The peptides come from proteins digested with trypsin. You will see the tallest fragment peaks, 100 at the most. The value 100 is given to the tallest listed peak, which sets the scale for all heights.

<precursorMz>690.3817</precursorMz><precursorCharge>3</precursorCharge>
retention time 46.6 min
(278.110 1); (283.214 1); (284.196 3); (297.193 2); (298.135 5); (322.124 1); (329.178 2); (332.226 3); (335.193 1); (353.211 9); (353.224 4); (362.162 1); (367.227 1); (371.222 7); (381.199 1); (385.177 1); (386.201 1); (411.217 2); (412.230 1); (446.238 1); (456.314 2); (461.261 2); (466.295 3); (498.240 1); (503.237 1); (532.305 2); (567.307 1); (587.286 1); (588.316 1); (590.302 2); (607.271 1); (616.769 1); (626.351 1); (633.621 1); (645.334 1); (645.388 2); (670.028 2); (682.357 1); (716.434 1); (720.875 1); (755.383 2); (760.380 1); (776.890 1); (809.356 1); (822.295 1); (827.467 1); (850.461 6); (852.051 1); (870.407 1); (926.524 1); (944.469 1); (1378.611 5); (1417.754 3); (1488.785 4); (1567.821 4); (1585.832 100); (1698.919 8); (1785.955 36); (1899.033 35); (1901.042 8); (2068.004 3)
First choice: AVISIPAEISKEDAIAEGKK
Conf.: near certain, 99%
PTMs: none | Molecular formula: C91H157N23O31 | Calculated mass: 2068.1416 Da | Error: -8.8 ppm | Matched intensity: 71% | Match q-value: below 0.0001 | Precursor neutral mass: 2068.123 Da | Stretches of unproven order: A1-V2, E8-I9, S10-D13, A16-E17, G18-K20
Identified fragments: {"b_3": 284.196, "y_3": 332.226, "b_4": 371.222, "internal AEGK": 386.201, "b_5-H2O": 466.295, "y_5": 532.305, "y_11²⁺": 588.316, "internal PAEISK": 626.351, "y_6": 645.388, "y_7": 716.434, "y_13": 1417.754, "y_14": 1488.785, "y_15-H2O": 1567.821, "y_15": 1585.832, "y_16": 1698.919, "y_17": 1785.955, "y_18": 1899.033}